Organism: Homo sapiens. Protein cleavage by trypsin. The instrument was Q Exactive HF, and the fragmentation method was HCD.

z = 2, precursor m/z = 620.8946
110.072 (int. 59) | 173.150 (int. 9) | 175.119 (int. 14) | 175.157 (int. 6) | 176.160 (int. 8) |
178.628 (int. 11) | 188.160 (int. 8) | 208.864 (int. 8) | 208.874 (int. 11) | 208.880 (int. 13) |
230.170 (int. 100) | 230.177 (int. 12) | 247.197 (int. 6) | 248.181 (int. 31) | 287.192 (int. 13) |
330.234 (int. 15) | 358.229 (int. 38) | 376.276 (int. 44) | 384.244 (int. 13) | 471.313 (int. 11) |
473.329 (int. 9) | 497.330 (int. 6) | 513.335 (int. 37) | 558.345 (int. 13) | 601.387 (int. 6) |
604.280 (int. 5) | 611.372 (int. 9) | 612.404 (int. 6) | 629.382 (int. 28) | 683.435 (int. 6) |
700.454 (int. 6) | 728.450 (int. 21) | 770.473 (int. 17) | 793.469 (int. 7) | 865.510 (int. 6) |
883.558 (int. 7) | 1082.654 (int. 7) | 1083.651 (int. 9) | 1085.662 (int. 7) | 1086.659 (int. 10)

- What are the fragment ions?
  376.276 (y1 +K(tmt)); 513.335 (y2 +H); 612.404 (y3 +V); 683.435 (y4 +A); 770.473 (y5 +S); 883.558 (y6 +I); 358.229 (b1 +(tmt)-Q); 471.313 (b2 +I); 558.345 (b3 +S); 629.382 (b4 +A); 728.450 (b5 +V); 865.510 (b6 +H); 611.372 (b4-H2O); 330.234 (a1); 601.387 (a4); 700.454 (a5); 110.072 (immonium H); 230.170 (tag ion)

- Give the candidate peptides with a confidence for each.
  (tmt)-QISAVHK(tmt)
Est. probability: 99%
Also possible: n/a

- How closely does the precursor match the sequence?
  The calculated m/z comes out at 620.8925, for an error of +3.3 ppm.

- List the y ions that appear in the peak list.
  y1, y2, y3, y4, y5 and y6.